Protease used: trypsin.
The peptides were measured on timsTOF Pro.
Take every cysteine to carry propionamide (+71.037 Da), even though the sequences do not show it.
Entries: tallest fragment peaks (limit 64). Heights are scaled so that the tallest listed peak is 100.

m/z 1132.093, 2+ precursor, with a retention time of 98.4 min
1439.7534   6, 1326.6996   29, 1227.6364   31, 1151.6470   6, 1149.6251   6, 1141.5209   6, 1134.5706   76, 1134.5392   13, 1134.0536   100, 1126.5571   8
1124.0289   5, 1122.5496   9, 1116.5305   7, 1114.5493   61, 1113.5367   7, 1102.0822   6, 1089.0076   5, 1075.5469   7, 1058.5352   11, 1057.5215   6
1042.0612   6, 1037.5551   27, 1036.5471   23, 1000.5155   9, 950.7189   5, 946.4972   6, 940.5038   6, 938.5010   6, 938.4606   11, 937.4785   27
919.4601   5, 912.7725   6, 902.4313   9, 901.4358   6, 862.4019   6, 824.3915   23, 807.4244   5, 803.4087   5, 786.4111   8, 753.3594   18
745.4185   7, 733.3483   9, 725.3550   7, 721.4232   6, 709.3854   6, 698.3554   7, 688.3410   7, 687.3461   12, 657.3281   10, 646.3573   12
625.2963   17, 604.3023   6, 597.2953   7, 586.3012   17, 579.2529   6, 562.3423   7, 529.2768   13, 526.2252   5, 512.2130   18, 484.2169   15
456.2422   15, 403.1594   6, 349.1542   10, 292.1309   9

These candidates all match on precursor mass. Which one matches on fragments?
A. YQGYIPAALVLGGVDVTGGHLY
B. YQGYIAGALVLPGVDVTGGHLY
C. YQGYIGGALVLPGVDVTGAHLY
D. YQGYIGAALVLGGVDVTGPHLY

D (YQGYIGAALVLGGVDVTGPHLY). Counting the matched b and y ions gives 4 for A, 12 for B, 4 for C and 19 for D.

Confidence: firm
Matched peaks:
ion	m/z
b2	292.1309
b3	349.1542
a4	484.2169
b4	512.2130
y4	529.2768
y5	586.3012
b5	625.2963
y6	687.3461
b7	753.3594
y7	786.4111
b8	824.3915
y8	901.4358
b9-H2O	919.4601
b9	937.4785
y9	1000.5155
b10	1036.5471
b10 M+1	1037.5551
y21-NH3 2+	1042.0612
y10	1057.5215
y11	1114.5493
b11	1149.6251
y12	1227.6364
y13	1326.6996